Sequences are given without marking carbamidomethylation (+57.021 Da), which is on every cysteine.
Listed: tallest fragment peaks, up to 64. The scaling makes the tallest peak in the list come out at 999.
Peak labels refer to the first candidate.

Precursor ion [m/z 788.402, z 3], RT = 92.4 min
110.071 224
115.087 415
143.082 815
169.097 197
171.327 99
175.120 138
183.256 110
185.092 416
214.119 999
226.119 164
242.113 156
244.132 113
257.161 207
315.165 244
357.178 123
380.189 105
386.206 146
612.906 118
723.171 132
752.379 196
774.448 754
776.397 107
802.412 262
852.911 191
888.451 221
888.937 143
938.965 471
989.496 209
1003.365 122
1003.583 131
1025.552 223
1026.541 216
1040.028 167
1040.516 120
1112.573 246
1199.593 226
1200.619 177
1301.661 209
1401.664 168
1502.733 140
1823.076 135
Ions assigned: 110.071: immonium H, 115.087: a2, 143.082: b2, 175.120: y1, 214.119: b3, 315.165: int AAAT, 386.206: b5, 774.448: y6, 802.412: y15++, 888.451: y17++, 938.965: y18++, 989.496: y19++, 1025.552: y9, 1040.028: y20++, 1112.573: y10, 1199.593: y11, 1502.733: y14
Call: AAAATTTATTTTTSSGGHPLEFLR
Confidence: 0.99
PTMs: none; Calculated mass: 2362.1765 Da; Explained intensity: 60%; Backbone bonds with an ion: 13 of 23; Protein match: UV excision repair protein RAD23 homolog B (RAD23B, P54727); Location: 257-280; Taxon: Homo sapiens; Precursor neutral mass: 2362.184 Da

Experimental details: In terms of species, the sample is from Homo sapiens. Conditions of this sample: material: cultured cells; method: SILAC triplex (light, medium, heavy), Q Exactive HCD DDA; mixed cell types: embryonic stem cells, embryonic stem cell-derived MSC, bone marrow-derived MSC; extract: cytosolic protein fraction; fraction: 9. The peptide ions were fragmented by HCD.